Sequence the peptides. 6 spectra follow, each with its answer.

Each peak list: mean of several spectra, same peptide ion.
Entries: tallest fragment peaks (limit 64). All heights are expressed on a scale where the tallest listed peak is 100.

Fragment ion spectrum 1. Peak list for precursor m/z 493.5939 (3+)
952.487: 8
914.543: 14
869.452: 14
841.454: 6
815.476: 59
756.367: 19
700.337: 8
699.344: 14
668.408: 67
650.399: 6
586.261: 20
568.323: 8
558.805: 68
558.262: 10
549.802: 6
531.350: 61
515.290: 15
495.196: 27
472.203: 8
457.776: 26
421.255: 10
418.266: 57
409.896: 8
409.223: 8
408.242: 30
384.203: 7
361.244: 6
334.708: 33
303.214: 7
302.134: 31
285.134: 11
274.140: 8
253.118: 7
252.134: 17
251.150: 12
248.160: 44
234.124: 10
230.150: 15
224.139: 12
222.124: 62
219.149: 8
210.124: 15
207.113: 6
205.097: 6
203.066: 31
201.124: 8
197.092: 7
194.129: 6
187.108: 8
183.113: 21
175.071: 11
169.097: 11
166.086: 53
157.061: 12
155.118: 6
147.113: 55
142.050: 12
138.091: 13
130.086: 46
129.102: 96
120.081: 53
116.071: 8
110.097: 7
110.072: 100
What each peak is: 147.113 [y1] | 248.160 [y2] | 361.244 [y3] | 418.266 [y4] | 531.350 [y5] | 668.408 [y6] | 334.708 [y6²⁺] | 815.476 [y7] | 408.242 [y7²⁺] | 914.543 [y8] | 457.776 [y8²⁺] | 515.290 [y9²⁺] | 558.805 [y10²⁺] | 129.102 [y1-H2O] | 130.086 [y1-NH3] | 230.150 [y2-H2O] | 116.071 [y2-NH3²⁺] | 201.124 [y4-NH3²⁺] | 650.399 [y6-H2O] | 549.802 [y10-H2O²⁺] | 175.071 [internal SD-CO] | 203.066 [internal SD] | 251.150 [internal HL] | 285.134 [internal FH] | 302.134 [internal SDV] | 384.203 [internal VFH] | 421.255 [internal HLGL] | 110.072 [immonium H] | 120.081 [immonium F]
Sequence: M[+15.9949]SKSDVFHLGLTK
ID confidence: 0.99
Mods: oxidation on M1
Formula: C65H107N17O20S
Protein match: Uridine phosphorylase (udp, P12758)

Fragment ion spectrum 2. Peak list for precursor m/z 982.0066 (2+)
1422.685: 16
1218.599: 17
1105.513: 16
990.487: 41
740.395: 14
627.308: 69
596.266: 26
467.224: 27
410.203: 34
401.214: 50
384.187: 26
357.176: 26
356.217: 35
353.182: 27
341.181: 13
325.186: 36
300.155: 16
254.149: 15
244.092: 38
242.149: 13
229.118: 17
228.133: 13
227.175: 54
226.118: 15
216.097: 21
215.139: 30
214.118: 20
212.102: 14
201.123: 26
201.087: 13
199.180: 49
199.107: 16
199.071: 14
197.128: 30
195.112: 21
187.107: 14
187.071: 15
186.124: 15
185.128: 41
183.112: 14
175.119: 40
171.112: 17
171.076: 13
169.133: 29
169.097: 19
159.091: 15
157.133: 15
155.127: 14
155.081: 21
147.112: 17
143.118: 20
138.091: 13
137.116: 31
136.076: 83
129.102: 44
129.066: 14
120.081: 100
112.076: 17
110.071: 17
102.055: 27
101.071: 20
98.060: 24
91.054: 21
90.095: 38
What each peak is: 175.119 [y1] | 401.214 [y3] | 627.308 [y5] | 740.395 [y6] | 990.487 [y8] | 1105.513 [y9] | 1218.599 [y10] | 227.175 [b2] | 356.217 [b3] | 384.187 [y3-NH3] | 199.180 [a2] | 242.149 [internal LAG] | 102.055 [immonium E] | 120.081 [immonium F] | 136.076 [immonium Y]
Sequence: ILELAGF[+0.9840]LDSYIPEPER
ID confidence: 0.99
Mods: deamidation on F7
Formula: C91H139N19O29

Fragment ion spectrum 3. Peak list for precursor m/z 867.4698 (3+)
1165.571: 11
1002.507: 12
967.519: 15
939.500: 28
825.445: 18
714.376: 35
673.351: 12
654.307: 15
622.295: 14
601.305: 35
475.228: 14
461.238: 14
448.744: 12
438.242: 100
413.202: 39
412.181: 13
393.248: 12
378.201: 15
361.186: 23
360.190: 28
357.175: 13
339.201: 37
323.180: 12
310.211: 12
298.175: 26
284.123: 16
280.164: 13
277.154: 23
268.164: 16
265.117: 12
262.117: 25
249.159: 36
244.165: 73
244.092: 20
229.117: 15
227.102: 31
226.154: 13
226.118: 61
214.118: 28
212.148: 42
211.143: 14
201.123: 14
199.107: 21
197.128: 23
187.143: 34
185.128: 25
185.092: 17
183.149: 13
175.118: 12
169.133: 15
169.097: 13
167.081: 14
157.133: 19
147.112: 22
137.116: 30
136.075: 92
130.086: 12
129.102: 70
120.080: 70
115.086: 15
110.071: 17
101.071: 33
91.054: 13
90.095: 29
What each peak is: 212.148 [y2] | 438.242 [y4] | 601.305 [y5] | 939.500 [y8] | 277.154 [b2] | 378.201 [b3] | 137.116 [y1-H2O] | 323.180 [y3-H2O] | 360.190 [b3-H2O] | 249.159 [a2] | 280.164 [internal PSL-H2O] | 284.123 [internal PEG] | 298.175 [internal PSL] | 339.201 [internal PQI] | 413.202 [internal PSLD] | 101.071 [immonium Q] | 136.075 [immonium Y]
Sequence: IYTLTLAPSLDSATITPQIYPEGK[+8.0142]
ID confidence: 0.90
Mods: a heavy SILAC label on K24
Formula: C113[13C]6H190N24[15N]2O38
Protein match: ATP-dependent 6-phosphofructokinase isozyme 2 (pfkB, P06999)

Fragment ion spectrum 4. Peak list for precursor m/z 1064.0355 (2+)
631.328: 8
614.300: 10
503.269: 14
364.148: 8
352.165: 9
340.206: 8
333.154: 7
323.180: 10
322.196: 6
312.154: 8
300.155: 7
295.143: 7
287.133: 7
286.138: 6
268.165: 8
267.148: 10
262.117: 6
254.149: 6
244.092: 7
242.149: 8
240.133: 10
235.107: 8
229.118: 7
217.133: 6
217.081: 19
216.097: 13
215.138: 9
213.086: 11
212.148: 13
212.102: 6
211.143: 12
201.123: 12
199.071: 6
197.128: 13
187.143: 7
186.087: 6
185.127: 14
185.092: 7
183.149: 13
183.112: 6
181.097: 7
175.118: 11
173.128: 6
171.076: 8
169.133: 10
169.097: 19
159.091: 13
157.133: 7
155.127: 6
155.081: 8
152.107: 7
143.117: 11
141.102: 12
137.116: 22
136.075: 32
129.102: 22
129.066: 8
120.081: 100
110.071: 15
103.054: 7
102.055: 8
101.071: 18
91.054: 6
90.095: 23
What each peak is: 155.127 [y1] | 212.148 [y2] | 340.206 [y3] | 503.269 [y4] | 631.328 [y5] | 217.081 [b2] | 364.148 [b3] | 137.116 [y1-H2O] | 322.196 [y3-H2O] | 323.180 [y3-NH3] | 614.300 [y5-NH3] | 199.071 [b2-H2O] | 286.138 [internal DGL] | 333.154 [internal NFA] | 352.165 [internal FFG] | 101.071 [immonium Q] | 120.081 [immonium F] | 136.075 [immonium Y]
Sequence: TDFFGLVDGLNFAVQYQGK[+8.0142]
ID confidence: 0.90
Mods: a heavy SILAC label on K19
Formula: C93[13C]6H143N21[15N]2O29
Protein match: Outer membrane porin C (ompC, P06996)

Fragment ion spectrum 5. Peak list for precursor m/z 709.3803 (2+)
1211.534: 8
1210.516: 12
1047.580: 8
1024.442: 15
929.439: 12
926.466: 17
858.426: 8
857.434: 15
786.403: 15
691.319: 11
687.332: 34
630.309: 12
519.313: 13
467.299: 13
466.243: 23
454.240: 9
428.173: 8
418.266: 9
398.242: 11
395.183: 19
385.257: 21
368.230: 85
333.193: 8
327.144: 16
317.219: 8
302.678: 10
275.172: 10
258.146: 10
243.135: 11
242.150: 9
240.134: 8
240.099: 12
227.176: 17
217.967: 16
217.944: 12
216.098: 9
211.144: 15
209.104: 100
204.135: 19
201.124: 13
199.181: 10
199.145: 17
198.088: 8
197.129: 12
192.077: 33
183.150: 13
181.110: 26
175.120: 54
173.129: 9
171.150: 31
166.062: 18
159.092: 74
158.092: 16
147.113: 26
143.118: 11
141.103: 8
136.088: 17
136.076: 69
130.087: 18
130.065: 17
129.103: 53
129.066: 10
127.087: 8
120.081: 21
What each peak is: 147.113 [y1] | 204.135 [y2] | 317.219 [y3] | 418.266 [y4] | 519.313 [y5] | 1047.580 [y10] | 243.135 [b2] | 129.103 [y1-H2O] | 130.087 [y1-NH3]
Sequence: LEQSAEQLTTLGK
ID confidence: 0.90
Mods: none
Formula: C60H104N16O23

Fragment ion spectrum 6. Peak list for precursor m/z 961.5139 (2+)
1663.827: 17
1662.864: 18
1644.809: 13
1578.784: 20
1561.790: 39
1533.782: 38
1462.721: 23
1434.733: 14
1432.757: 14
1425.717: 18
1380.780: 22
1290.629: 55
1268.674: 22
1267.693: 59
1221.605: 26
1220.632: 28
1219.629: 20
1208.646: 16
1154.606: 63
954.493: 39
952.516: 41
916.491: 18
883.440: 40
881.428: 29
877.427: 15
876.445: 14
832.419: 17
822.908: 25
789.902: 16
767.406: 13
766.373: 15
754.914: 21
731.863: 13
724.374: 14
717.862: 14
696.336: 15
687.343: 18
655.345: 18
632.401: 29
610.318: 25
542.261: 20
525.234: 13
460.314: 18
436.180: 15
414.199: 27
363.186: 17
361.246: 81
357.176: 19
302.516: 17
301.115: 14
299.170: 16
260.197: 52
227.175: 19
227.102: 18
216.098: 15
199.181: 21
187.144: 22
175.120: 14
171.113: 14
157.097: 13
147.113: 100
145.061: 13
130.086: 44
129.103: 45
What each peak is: 147.113 [y1] | 260.197 [y2] | 361.246 [y3] | 460.314 [y4] | 632.401 [y6] | 883.440 [y9] | 954.493 [y10] | 1154.606 [y12] | 1267.693 [y13] | 1380.780 [y14] | 754.914 [y15²⁺] | 876.445 [y17²⁺] | 171.113 [b2] | 299.170 [b3] | 414.199 [b4] | 542.261 [b5] | 655.345 [b6] | 1290.629 [b13] | 1462.721 [b15] | 1561.790 [b16] | 1662.864 [b17] | 129.103 [y1-H2O] | 130.086 [y1-NH3] | 525.234 [b5-NH3] | 1644.809 [b17-H2O] | 1434.733 [a15] | 1533.782 [a16] | 952.516 [precursor-H2O²⁺] | 199.181 [internal LL-CO] | 227.175 [internal LL] | 301.115 [internal GQD] | 357.176 [internal DQL]
Sequence: LGQDQLLSLAGGDTAVTIK, carrying a sodium ion in place of a proton (+21.982 Da) at an undetermined site
ID confidence: 0.99
Protein match: Glycine betaine-binding protein YehZ (yehZ, P33362)

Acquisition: Sample from Escherichia coli. Acquired with HCD fragmentation.